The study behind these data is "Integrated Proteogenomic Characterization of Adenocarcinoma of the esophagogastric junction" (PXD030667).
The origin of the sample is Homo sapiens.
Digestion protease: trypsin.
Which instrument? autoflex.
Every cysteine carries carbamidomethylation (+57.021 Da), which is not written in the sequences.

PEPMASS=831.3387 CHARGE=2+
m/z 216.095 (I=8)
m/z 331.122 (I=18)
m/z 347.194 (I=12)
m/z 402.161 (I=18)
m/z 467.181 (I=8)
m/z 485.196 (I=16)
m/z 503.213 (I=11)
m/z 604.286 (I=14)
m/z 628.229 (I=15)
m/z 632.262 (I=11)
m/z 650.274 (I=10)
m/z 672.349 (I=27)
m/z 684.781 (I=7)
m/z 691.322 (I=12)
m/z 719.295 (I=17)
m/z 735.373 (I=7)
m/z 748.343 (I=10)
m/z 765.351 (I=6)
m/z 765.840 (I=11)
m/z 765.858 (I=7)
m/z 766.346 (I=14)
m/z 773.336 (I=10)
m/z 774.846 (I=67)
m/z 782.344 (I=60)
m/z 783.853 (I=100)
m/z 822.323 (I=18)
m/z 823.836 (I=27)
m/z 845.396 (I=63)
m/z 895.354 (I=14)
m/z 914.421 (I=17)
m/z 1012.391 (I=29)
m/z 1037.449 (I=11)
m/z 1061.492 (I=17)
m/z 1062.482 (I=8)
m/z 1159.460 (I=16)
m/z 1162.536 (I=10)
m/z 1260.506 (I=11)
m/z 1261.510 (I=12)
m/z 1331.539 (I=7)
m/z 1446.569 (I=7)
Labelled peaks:
* 347.194 = y3 +AEK
* 604.286 = y5 +EQ
* 691.322 = y6 +S
* 748.343 = y7 +G
* 845.396 = y8 +P
* 1012.391 = y9 +S(ph)
* 1159.460 = y10 +F
* 1260.506 = y11 +T
* 1331.539 = y12 +A
* 1446.569 = y13 +D
* 216.095 = b2 +SQ
* 331.122 = b3 +D
* 402.161 = b4 +A
* 650.274 = b6 +TF
* 914.421 = y9-H3PO4
* 1061.492 = y10-H3PO4
* 1162.536 = y11-H3PO4
* 485.196 = b5-H2O
* 632.262 = b6-H2O
* 719.295 = b7-H3PO4
* 782.344 = prec-H3PO4²⁺
* 822.323 = prec-H2O²⁺
* 1261.510 = y11+i
Proposed peptide: SQDATFS(ph)PGSEQAEK
Est. probability: 99%
PTMs: phosphorylation on S7
Molecular formula: C65H101N18O31P
Error: +0.6 ppm
Explained intensity: 54%
Bonds covered: 10 of 14
Neutral mass: 1660.663 Da
Stretches of unproven order: S1-Q2, E11-Q12, A13-K15